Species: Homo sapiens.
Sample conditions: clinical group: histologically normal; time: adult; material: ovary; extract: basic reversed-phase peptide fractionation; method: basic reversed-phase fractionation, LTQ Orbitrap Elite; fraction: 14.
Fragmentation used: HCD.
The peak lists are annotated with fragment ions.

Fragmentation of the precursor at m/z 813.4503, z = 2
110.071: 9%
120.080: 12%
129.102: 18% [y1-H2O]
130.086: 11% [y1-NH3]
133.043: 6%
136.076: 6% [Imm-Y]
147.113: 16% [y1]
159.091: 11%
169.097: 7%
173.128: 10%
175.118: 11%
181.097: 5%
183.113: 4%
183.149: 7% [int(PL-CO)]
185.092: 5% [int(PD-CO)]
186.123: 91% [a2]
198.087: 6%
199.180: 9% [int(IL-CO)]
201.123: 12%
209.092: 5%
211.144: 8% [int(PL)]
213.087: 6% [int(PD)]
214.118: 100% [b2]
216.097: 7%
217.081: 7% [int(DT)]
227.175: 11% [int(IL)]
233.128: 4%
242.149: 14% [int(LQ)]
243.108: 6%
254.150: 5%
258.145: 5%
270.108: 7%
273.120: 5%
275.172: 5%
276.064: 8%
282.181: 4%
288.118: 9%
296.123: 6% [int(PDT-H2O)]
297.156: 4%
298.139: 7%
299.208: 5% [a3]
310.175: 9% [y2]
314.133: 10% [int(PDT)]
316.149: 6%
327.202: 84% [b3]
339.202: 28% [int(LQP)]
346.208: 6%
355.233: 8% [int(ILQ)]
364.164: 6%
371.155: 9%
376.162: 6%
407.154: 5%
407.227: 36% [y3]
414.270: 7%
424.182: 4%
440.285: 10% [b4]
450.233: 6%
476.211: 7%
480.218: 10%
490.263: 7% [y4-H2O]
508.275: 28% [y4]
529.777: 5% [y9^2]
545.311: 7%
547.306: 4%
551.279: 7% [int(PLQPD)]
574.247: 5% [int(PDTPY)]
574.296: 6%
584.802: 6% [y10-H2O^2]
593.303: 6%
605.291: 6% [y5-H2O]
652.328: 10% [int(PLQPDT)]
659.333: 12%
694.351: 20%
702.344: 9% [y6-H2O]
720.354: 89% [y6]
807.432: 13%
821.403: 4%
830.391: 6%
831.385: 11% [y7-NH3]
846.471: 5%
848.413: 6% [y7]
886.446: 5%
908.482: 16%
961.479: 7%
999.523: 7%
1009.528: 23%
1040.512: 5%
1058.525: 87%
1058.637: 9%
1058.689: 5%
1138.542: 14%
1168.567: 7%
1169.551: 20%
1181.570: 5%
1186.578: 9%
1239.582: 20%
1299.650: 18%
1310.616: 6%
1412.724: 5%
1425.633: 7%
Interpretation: NVILQPLQPDTPYK
Estimated probability: 0.99
Modifications: none; Formula: C75H120N18O22; Theoretical neutral mass: 1624.8825 Da; Explained intensity: 54%; Cleavages seen: 10 of 13; Precursor neutral mass: 1624.886 Da; Order not fixed by the main ion series: N1-V2, P6-L7, P9-D10